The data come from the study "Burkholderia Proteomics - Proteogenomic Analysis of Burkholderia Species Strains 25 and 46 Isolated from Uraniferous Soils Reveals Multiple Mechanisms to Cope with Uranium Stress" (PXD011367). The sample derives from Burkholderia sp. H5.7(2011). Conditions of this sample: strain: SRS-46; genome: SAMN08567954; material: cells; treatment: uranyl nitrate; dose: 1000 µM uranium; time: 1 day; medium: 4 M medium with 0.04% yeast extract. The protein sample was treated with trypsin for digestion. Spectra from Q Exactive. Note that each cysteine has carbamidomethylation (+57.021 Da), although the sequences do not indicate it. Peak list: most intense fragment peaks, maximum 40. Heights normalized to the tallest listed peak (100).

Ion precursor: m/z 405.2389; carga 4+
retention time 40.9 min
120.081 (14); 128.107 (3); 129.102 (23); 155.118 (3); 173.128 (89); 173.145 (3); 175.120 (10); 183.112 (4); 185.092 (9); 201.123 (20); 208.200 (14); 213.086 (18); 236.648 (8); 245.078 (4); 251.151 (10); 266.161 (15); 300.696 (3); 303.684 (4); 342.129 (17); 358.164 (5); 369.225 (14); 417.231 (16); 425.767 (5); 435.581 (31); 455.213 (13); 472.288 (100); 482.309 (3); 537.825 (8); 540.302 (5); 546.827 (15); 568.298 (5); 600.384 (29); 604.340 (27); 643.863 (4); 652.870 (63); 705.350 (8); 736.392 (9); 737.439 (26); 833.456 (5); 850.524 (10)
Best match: LSLPDELLHKPLSR (0.99)
Mods: none
Mass error: +0.9 ppm
Matched intensity: 83%
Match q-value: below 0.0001
Labelled peaks: 173.128 [a2], 175.120 [y1], 183.112 [b2-H2O], 185.092 [internal PD-CO], 201.123 [b2], 213.086 [internal PD], 236.648 [y4^2+], 245.078 [internal DE], 251.151 [internal LH], 266.161 [internal HK], 300.696 [y5^2+], 342.129 [internal PDE], 369.225 [y6^2+], 425.767 [y7^2+], 435.581 [y11^3+], 455.213 [internal LPDE], 472.288 [y4], 482.309 [y8^2+], 537.825 [y9-H2O^2+], 546.827 [y9^2+], 568.298 [internal PDELL], 600.384 [y5], 604.340 [y10^2+], 643.863 [y11-H2O^2+], 652.870 [y11^2+], 737.439 [y6], 850.524 [y7]